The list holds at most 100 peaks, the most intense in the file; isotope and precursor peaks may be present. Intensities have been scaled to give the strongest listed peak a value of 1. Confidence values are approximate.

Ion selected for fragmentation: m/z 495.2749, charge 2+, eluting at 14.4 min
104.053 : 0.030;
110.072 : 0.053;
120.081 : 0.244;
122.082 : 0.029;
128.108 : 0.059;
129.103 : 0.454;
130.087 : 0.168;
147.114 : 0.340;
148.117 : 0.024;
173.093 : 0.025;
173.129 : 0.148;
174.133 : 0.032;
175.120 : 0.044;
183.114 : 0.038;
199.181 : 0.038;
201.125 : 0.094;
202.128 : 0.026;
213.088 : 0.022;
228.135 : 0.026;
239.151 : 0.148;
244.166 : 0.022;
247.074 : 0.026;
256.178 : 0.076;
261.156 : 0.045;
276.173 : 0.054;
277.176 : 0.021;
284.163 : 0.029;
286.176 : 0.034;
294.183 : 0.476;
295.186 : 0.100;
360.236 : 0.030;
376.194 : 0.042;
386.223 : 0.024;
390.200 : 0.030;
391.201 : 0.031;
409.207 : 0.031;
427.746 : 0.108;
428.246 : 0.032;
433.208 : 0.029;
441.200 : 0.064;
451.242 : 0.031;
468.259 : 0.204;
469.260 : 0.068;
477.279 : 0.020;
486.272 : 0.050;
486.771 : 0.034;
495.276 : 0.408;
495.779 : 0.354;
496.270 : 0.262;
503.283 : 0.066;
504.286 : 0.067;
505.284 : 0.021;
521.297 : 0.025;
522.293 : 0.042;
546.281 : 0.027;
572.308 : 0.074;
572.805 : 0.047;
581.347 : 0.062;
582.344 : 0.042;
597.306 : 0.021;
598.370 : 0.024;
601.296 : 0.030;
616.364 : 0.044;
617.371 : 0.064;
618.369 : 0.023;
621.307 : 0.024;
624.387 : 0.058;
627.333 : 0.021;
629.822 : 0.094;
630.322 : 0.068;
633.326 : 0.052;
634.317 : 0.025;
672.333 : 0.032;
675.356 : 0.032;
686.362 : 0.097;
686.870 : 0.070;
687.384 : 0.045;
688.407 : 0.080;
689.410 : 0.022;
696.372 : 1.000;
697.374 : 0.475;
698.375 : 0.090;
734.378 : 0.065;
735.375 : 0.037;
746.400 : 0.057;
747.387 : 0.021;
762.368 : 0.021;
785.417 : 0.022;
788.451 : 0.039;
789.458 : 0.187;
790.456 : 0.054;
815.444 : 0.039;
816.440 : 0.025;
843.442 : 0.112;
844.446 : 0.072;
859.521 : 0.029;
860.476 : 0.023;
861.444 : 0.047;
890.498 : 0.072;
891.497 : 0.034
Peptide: VRPDIDFK
Certainty: 0.99
Calculated monoisotopic mass: 988.5342 Da
Share of listed intensity explained: 62%
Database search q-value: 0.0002
Source protein: HTH-type transcriptional regulator CysL (DEACI_0679, A0A8S0X3E7)
Protein positions: 116-123
Taxon: Acididesulfobacillus acetoxydans
Order taken from the database: V1-R2, P3-D4
Annotated peaks: imm. F = 120.081; y1-H2O = 129.103; y1-NH3 = 130.087; y1 = 147.114; y1+i = 148.117; internal PD = 213.088; b2-NH3 = 239.151; b2 = 256.178; y2-H2O = 276.173; y2-H2O+i = 277.176; y2 = 294.183; y2+i = 295.186; y3-H2O = 391.201; y3 = 409.207; internal PDID = 441.200; b4 = 468.259; b4+i = 469.260; parent-H2O(2+) = 486.272; parent-H2O(2+)+i = 486.771; parent(2+) = 495.276; parent(2+)+i = 495.779; y4-H2O = 504.286; y4 = 522.293; b5 = 581.347; b6 = 696.372; b6+i = 697.374; b6+2i = 698.375; y6 = 734.378; a7 = 815.444; a7+i = 816.440; b7 = 843.442; b7+i = 844.446

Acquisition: The origin of the sample is Acididesulfobacillus acetoxydans. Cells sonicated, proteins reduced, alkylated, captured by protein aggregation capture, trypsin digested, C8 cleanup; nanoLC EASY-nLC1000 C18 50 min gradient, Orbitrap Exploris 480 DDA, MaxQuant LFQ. Sample conditions: strain: DSM 29876; material: cells; medium: anoxic basal medium with glycerol and yeast extract; time: mid-exponential phase; treatment: nitrate as electron acceptor (20 mM nitrate). Protein digestion was performed with trypsin. The instrument was Orbitrap Exploris 480, and the fragmentation method was HCD.